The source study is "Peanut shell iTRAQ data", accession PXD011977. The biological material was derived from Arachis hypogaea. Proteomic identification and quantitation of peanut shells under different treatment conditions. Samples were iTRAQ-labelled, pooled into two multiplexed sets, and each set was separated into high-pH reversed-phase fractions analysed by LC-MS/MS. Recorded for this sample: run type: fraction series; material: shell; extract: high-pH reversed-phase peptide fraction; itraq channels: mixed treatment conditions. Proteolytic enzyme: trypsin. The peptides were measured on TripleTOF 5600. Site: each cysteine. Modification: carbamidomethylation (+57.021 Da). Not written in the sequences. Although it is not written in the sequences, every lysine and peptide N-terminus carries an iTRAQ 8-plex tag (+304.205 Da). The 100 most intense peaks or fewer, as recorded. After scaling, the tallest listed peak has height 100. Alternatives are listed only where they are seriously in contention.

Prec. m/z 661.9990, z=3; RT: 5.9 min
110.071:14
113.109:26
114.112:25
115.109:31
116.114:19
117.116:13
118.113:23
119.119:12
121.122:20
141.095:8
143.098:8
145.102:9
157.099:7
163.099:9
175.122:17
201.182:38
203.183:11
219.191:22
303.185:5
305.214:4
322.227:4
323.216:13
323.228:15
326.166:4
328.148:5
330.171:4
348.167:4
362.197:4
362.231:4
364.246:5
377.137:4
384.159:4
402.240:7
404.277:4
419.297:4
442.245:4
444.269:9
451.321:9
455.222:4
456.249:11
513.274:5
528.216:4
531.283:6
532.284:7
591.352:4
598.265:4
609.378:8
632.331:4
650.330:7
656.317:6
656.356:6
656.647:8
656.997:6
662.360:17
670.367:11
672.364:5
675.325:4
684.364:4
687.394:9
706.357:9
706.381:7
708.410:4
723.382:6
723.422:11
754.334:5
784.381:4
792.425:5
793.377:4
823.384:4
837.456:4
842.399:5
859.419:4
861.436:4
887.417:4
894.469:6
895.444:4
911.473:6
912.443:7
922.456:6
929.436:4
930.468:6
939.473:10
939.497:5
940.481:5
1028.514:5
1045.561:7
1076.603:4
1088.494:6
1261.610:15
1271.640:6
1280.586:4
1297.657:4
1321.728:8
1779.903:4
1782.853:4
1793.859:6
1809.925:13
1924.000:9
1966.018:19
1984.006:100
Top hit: RFDSEVSGDREVQR, 0.90
PTMs: only the fixed ones
Elemental formula: C75[13C]7H134N27[15N]O29
Precursor error: -16.4 ppm
Share of listed intensity explained: 47%
Backbone bonds with an ion: 6 of 13
Observed mass: 1982.975 Da
Residues the ladder does not order: R1-D3, S4-E5, V6-D9, V12-Q13
Assigned peaks: [(175.122, "y1"), (402.240, "y3"), (531.283, "y4"), (687.394, "y5"), (1045.561, "y9"), (1261.610, "y11"), (723.422, "b3"), (939.473, "b5"), (1297.657, "b9"), (1809.925, "b13"), (513.274, "y4-H2O"), (670.367, "y5-NH3"), (842.399, "y7-NH3"), (929.436, "y8-NH3"), (1028.514, "y9-NH3"), (591.352, "b2-NH3"), (706.381, "b3-NH3"), (792.425, "b4-H2O"), (922.456, "b5-NH3"), (1280.586, "b9-NH3"), (1984.006, "p"), (305.214, "cleaved tag"), (113.109, "reporter ion"), (114.112, "reporter ion"), (115.109, "reporter ion"), (116.114, "reporter ion"), (117.116, "reporter ion"), (118.113, "reporter ion"), (119.119, "reporter ion"), (121.122, "reporter ion"), (940.481, "b5 isotope")]